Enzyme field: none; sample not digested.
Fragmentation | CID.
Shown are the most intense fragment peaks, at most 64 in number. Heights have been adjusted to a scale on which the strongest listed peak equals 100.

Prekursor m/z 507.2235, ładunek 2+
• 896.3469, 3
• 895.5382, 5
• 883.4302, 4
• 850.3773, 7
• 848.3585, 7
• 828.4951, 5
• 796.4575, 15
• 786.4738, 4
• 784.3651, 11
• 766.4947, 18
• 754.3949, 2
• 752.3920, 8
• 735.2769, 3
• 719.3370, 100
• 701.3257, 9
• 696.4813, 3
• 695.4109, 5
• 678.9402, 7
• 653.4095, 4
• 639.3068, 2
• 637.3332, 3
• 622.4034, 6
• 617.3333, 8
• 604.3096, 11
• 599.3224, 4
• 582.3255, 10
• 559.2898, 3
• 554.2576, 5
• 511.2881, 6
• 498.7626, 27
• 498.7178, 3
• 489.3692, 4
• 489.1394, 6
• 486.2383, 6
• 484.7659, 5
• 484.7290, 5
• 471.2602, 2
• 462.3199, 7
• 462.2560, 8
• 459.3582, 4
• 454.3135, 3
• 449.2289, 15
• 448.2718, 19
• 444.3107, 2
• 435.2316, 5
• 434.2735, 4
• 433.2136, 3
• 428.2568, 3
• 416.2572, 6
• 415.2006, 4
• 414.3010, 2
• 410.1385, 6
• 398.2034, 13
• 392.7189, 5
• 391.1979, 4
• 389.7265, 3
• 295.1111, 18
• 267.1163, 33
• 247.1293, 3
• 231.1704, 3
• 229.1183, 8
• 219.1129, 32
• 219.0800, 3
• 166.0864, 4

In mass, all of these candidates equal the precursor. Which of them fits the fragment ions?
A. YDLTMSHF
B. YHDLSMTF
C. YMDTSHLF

C, that is, YMDTSHLF.

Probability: 99%
Fragment matches:
y6: 719.3370
a2: 267.1163
b2: 295.1111
y5: 604.3096
y6-H2O: 701.3257
y7: 850.3773
b7: 848.3585
b3: 410.1385
y1: 166.0864
b6: 735.2769
Probable second peptide in the scan: SMTLAIHEI/2 at m/z 507.77, with b2 219.0800, y3 398.2034, b4 433.2136, y4 511.2881, y5 582.3255, b6 617.3333, y6 695.4109, b7 754.3949, y7 796.4575, b8 883.4302